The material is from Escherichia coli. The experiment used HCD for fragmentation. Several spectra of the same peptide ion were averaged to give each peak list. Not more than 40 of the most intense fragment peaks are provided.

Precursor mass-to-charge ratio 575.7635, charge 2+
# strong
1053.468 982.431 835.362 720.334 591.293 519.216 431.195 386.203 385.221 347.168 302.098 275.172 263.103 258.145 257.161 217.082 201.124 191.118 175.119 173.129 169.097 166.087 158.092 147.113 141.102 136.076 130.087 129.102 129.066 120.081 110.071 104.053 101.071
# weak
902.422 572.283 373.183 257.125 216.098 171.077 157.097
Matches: {"PAFDEGMQQK": "very strong"}
Molecular formula: C49H75N13O17S; Monoisotopic mass: 1149.5125 Da; Explained intensity: 67%; Bond coverage: 7 of 9; Protein match: Dipeptidyl carboxypeptidase (dcp, P24171); Residues the ladder does not order: G6-Q8
Assigned peaks: 141.102 a2; 169.097 b2; 129.102 y1-H2O; 120.081 imm(F); 147.113 y1; 386.203 y3-NH3; 258.145 y2-NH3; 101.071 imm(Q); 130.087 y1-NH3; 302.098 int(DEG); 104.053 imm(M); 591.293 y5; 385.221 y3-H2O; 835.362 y7; 257.161 y2-H2O; 982.431 y8; 720.334 y6; 431.195 b4; 275.172 y2; 1053.468 y9; 263.103 int(FD); 257.125 int(QQ)